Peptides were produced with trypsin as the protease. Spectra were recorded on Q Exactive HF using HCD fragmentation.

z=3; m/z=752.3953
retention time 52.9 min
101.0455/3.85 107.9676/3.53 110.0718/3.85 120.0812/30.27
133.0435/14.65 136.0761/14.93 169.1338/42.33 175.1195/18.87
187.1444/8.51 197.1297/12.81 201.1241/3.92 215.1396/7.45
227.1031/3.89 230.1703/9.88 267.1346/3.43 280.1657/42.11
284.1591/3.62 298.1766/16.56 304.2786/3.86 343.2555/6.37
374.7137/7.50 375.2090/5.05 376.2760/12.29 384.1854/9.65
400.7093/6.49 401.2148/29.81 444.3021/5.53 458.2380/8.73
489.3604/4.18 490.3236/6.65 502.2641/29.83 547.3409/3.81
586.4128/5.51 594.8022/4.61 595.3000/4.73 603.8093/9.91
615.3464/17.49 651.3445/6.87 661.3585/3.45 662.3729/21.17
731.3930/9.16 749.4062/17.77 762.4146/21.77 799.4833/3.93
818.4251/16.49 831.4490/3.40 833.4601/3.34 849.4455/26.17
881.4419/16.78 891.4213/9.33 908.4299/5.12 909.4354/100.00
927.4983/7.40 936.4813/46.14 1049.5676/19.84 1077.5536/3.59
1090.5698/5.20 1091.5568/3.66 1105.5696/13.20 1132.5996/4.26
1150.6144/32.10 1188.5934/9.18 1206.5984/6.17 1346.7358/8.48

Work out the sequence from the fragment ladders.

The neutral mass of the precursor (m/z 752.3953, 3+) is 2254.164 Da.

We read the y series from the C-terminus, starting from water plus a proton (19.018):
y1 175.1195: +156.1017 = R
y3 401.2148: +226.0953 = a gap, perhaps E + P
y4 502.2641: +101.0493 = T
y5 615.3464: +113.0823 = L/I
y6 762.4146: +147.0682 = F
y7 849.4455: +87.0309 = S
y8 936.4813: +87.0358 = S
y9 1049.5676: +113.0863 = L/I
y10 1150.6144: +101.0468 = T
y12 1346.7358: +196.1214 = a gap, perhaps P + V
The last y ion falls 908.44 short of MH+, which corresponds to an open gap

b fragments, read from the N-terminus, starting with one proton (1.007):
b1 343.2555: +342.2482 = L/I with the terminal +229.16
b2 490.3236: +147.0681 = F
b3 547.3409: +57.0173 = G
b4 662.3729: +115.0320 = D
b5 749.4062: +87.0333 = S
b6 909.4354: +160.0292 = C(+57.02)
b? 1206.5984: +297.1630 = an open gap

These steps get as far as (+229.16)-LFGDSC(+57.02)[gap 196.1214]TLSSFLT[gap 226.0953]R, leaving the gaps open. L stands for leucine or isoleucine, which have the same mass.

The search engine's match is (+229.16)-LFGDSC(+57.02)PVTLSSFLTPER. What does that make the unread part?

The gap of 196.1214 is PV, calculated 196.121.
The gap of 226.0953 is PE, calculated 226.095.
The peptide's calculated mass is 2254.151 Da.

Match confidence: confident
Explained peaks:
* 120.08 = F immonium
* 133.04 = C(cam) immonium
* 169.13 = int PV-CO
* 175.12 = y1
* 187.14 = int TL-CO
* 197.13 = int PV
* 201.12 = int VT
* 215.14 = int TL
* 227.10 = int PE
* 230.17 = tag ion
* 280.17 = int PVT-H2O
* 298.18 = int PVT
* 343.26 = b1
* 384.19 = y3-NH3
* 401.21 = y3
* 490.32 = b2
* 502.26 = y4
* 547.34 = b3
* 615.35 = y5
* 662.37 = b4
* 731.39 = b5-H2O
* 749.41 = b5
* 762.41 = y6
* 849.45 = y7
* 881.44 = a6
* 891.42 = b6-H2O
* 909.44 = b6
* 936.48 = y8
* 1049.57 = y9
* 1132.60 = y10-H2O
* 1150.61 = y10
* 1188.59 = b9-H2O
* 1206.60 = b9
* 1346.74 = y12